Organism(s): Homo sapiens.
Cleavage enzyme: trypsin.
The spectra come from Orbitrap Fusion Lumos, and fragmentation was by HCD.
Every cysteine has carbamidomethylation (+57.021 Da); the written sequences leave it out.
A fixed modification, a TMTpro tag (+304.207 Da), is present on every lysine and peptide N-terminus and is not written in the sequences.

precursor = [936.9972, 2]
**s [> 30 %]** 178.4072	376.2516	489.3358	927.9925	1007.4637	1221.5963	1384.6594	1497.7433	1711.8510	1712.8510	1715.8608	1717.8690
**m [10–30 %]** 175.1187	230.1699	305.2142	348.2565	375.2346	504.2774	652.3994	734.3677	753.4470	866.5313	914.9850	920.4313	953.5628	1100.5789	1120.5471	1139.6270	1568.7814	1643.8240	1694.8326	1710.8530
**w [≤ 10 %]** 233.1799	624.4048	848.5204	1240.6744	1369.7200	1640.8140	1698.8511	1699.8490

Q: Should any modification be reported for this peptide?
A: No, there is none to report.

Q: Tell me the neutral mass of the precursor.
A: 1871.980 Da, calculated as (m/z − 1.00728) × 2.

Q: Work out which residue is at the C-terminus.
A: Arginine, i.e. R.

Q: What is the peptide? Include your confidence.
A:
1. ALYTLSGETEELSR | confident, 99%

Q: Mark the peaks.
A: 175.12 (y1); 305.21 (tag ion); 348.26 (a1); 375.23 (y3); 376.25 (b1); 489.34 (b2); 504.28 (y4); 624.40 (a3); 652.40 (b3); 734.37 (y6); 753.45 (b4); 848.52 (b5-H2O); 866.53 (b5); 920.43 (y8); 927.99 (precursor-H2O^2); 953.56 (b6); 1007.46 (y9); 1120.55 (y10); 1139.63 (b8); 1221.60 (y11); 1240.67 (b9); 1369.72 (b10); 1384.66 (y12); 1497.74 (y13)

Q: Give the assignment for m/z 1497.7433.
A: The peak at m/z 1497.7433 comes from y13, that is, the last 13 residues (LYTLSGETEELSR), charge 1+.